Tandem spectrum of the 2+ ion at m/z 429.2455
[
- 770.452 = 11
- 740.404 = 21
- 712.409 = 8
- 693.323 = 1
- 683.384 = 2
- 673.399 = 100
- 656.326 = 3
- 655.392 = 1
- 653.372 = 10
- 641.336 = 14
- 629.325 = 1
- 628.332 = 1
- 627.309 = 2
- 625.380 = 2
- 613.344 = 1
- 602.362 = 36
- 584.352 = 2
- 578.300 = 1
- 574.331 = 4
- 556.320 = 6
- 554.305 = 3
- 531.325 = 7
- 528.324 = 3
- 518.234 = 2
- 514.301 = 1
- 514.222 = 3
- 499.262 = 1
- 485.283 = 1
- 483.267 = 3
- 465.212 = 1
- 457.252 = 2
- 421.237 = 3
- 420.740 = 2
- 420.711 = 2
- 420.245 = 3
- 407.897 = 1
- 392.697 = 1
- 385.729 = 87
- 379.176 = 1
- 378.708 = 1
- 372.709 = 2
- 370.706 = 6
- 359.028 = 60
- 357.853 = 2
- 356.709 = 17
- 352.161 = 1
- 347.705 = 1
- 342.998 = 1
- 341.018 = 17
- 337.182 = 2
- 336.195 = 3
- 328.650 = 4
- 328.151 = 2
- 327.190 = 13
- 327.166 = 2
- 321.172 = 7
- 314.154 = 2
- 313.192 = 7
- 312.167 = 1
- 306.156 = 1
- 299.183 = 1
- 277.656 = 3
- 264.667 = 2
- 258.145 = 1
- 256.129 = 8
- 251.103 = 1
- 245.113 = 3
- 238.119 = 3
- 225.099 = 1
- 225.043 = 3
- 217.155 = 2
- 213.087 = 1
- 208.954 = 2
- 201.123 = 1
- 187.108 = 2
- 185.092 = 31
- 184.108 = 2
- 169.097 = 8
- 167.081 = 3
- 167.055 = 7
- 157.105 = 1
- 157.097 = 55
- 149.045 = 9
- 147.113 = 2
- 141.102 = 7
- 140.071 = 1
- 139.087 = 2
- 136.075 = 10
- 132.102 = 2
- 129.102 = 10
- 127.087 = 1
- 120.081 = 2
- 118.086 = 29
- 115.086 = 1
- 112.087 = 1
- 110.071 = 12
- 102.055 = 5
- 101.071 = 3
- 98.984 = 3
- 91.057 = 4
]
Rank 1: SPAARTGVV
Estimated probability: 99%
Modified residues: none; Elemental formula: C36H64N12O12; Calculated monoisotopic mass: 856.4767 Da; Precursor mass error: -0.3 ppm; Explained intensity: 62%; Bond coverage: 7 of 8; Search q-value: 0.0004; Protein: Neuroblast differentiation-associated protein AHNAK (AHNAK, Q09666); Residues the ladder does not order: T6-G7
Labelled peaks:
mz,ion
118.09,y1
217.16,y2
531.33,y5
602.36,y6
673.40,y7
770.45,y8
385.73,y8++
185.09,b2
256.13,b3
327.17,b4
483.27,b5
641.34,b7
321.17,b7++
740.40,b8
370.71,b8++
514.30,y5-NH3
584.35,y6-H2O
655.39,y7-H2O
167.08,b2-H2O
238.12,b3-H2O
312.17,b7-H2O++
157.10,a2
613.34,a7
712.41,a8
420.25,p-H2O++
141.10,int PA-CO
169.10,int PA
258.15,int TGV
299.18,int AAR
554.31,int PAARTG
112.09,R-NH3 immonium

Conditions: Biological source: Homo sapiens. The study tests how the acetonitrile concentration used to elute MHC class I ligands from C18 cartridges changes which ligands are recovered, including modified peptides and allele-specific ligands. Immunoprecipitated MHC eluates from one cell line lysate were split and eluted with 5%, 20%, 35%, 50% acetonitrile or a sequential mix. The data also support a new MHC class I ligand prediction algorithm. Sample details: strain: LP-1; material: cell line MHC class I immunopeptides; extract: 50% acetonitrile C18 elution. The samples were not digested with a protease. MS instrument: Q Exactive | fragmentation: HCD.